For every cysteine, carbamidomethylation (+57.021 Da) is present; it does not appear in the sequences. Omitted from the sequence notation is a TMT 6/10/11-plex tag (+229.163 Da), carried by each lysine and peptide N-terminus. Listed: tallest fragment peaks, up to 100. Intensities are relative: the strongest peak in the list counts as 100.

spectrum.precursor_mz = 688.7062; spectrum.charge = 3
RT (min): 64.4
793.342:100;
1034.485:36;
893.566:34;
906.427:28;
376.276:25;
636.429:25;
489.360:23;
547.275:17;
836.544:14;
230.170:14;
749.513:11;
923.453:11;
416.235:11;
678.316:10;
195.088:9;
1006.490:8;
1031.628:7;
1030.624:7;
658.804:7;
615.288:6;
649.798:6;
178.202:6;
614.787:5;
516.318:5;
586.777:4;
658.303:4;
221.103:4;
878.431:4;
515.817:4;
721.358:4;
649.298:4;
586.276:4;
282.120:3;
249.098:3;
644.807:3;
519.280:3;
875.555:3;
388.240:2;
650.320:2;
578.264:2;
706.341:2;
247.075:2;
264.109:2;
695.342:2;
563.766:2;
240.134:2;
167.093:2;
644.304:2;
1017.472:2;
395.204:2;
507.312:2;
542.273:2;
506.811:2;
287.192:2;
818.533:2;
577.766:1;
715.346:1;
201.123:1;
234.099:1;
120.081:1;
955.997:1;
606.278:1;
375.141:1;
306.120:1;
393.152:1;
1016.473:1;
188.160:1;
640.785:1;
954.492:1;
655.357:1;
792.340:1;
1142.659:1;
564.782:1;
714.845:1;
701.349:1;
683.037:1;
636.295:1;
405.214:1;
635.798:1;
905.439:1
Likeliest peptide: GEMMDLQHGSLFLK (very strong)
Modified residues: only the fixed ones
Chemical formula: C86[13C]8H152N20[15N]2O25S2
Monoisotopic mass: 2063.0949 Da
Mass error: +0.9 ppm
Intensity explained: 85%
Backbone bonds with an ion: 13 of 13
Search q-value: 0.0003
Source protein: L-lactate dehydrogenase A chain (Ldha, P06151)
Measured neutral mass: 2063.097 Da
Order not shown by the fragments: none
Labelled peaks: y1+ = 376.276, y2+ = 489.360, y3+ = 636.429, y4+ = 749.513, y5+ = 836.544, y6+ = 893.566, y7+ = 1030.624, y7++ = 515.817, b1+ = 287.192, b2+ = 416.235, b3+ = 547.275, b4+ = 678.316, b5+ = 793.342, b6+ = 906.427, b7+ = 1034.485, b8++ = 586.276, b9++ = 614.787, b10++ = 658.303, b11++ = 714.845, y5-H2O+ = 818.533, y6-H2O+ = 875.555, y7-H2O++ = 506.811, b7-H2O+ = 1016.473, b8-NH3++ = 577.766, b9-NH3++ = 606.278, b10-H2O++ = 649.298, a2+ = 388.240, a3+ = 519.280, a4+ = 650.320, a6+ = 878.431, a7+ = 1006.490, parent-NH3+++ = 683.037, internal-HG-CO = 167.093, internal-HG = 195.088, internal-SL = 201.123, internal-MD = 247.075, internal-HGS-H2O = 264.109, internal-HGS = 282.120, internal-HGSL = 395.204, internal-GSLF = 405.214, immonium F = 120.081, cleaved tag = 230.170, y7-H2O++ 13C = 507.312, y7++ 13C = 516.318, b8++ 13C = 586.777, b9++ 13C = 615.288, b11++ 13C = 715.346, y7+ 13C = 1031.628

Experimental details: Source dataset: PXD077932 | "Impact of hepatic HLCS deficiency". The sample material stems from Mus musculus. Study of how liver-specific loss of the biotin ligase Hlcs, which removes all biotin-dependent carboxylation, changes the liver proteome. Livers of 24 h fasted Hlcs floxed mice injected with eGFP (control) or iCre virus were pooled in one TMT 10-plex set and fractionated into 24 fractions. Sample details: run type: fraction series; material: liver; genotype: Hlcs floxed; time: 24 h fasted; tmt mix: eGFP-injected control and iCre-injected Hlcs liver knockout; fraction: 9. Peptides were generated by digestion with trypsin. MS instrument: Orbitrap Fusion Lumos | fragmentation: HCD.